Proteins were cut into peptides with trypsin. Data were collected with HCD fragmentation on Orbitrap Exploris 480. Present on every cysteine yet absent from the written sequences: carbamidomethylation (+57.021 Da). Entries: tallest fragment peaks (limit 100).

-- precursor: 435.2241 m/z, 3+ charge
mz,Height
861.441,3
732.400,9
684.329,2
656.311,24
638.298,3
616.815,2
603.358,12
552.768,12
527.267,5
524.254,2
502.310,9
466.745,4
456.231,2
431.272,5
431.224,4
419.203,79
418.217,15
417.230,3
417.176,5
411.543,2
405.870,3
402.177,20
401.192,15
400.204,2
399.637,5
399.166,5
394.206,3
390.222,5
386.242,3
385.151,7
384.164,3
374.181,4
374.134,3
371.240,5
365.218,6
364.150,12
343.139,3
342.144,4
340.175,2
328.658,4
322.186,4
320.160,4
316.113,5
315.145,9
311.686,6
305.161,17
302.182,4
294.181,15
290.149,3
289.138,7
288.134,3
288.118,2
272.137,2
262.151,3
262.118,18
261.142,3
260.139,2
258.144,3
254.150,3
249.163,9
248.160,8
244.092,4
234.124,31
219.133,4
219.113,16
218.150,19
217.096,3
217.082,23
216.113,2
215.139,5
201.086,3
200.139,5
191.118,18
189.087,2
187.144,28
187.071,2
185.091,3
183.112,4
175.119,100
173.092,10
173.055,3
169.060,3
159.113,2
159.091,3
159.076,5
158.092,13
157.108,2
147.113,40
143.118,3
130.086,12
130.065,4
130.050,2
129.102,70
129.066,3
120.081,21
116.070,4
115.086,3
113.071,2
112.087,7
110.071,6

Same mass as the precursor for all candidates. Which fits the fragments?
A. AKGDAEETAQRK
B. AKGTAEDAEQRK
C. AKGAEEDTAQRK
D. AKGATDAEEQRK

A

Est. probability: 99%
Identified fragments:
m/z 112.09: imm R-17
m/z 120.08: b3-18^2+
m/z 129.10: y1-18
m/z 130.09: y1-17
m/z 147.11: y1
m/z 183.11: b2-17
m/z 200.14: b2
m/z 302.18: y5^2+
m/z 411.54: y11^3+
m/z 431.22: y7^2+
m/z 431.27: y3
m/z 466.75: y8^2+
m/z 502.31: y4
m/z 524.25: y9^2+
m/z 552.77: y10^2+
m/z 603.36: y5
m/z 616.82: y11^2+
m/z 732.40: y6
m/z 861.44: y7